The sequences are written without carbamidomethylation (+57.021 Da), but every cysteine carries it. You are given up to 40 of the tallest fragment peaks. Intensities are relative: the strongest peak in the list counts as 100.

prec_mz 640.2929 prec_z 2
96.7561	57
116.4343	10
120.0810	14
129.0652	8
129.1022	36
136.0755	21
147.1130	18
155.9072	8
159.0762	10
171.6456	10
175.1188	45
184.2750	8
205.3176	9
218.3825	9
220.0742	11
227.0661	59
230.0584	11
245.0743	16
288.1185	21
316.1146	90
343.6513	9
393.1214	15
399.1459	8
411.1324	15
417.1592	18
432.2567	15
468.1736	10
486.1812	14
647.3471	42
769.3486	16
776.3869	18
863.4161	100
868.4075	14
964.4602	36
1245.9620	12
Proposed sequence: [Acetyl]-SDATSESQSGLR
Conf.: 99%
Other candidates: none
Molecular formula: C49H82N16O24 | Theoretical neutral mass: 1278.5688 Da | Error: +1.9 ppm | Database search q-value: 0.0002 | Measured neutral mass: 1278.571 Da | Order taken from the database: S1-D2, S7-Q8, S9-L11
Labelled peaks: 175.12 y1; 227.07 b2-H2O; 245.07 b2; 288.12 a3; 316.11 b3; 399.15 b4-H2O; 417.16 b4; 432.26 y4; 486.18 b5-H2O; 647.35 y6; 776.39 y7; 863.42 y8; 964.46 y9

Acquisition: Species sampled: Trichoplax sp. H2. Sample conditions: material: whole animals. Digestion protease: trypsin. The instrument was Q Exactive, and the fragmentation method was HCD.